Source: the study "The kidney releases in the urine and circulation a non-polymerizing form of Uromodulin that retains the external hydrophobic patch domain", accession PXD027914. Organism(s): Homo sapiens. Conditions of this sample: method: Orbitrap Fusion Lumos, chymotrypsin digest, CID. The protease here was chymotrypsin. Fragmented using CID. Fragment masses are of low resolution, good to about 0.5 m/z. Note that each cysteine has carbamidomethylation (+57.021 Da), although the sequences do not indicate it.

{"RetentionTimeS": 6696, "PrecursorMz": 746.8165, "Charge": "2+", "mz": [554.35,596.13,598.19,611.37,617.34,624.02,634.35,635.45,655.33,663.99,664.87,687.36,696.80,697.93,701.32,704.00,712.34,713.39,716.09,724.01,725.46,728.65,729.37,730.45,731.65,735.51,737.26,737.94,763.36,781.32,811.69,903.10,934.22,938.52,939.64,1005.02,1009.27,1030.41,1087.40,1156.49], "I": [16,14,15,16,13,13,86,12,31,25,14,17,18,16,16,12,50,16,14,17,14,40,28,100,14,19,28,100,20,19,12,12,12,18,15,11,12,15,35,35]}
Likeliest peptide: GGGSFGGGGFGGGGFGGGF (confidence 90%)
Intensity explained: 45%
Backbone bonds with an ion: 8 of 18
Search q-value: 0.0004
Protein match: Keratin, type I cytoskeletal 10 (KRT10, P13645)
Residues: 113-131
Observed mass: 1491.618 Da
Assignments: precursor-H2O^2 at 737.94, b9 at 634.35, y9 at 712.34, y14 at 1087.40, b15 at 1156.49, y8 at 655.33, b10-H2O at 763.36, b10 at 781.32, y9 13C at 713.39, y13 at 1030.41, y7 at 598.19, b9 13C at 635.45, b14 at 1009.27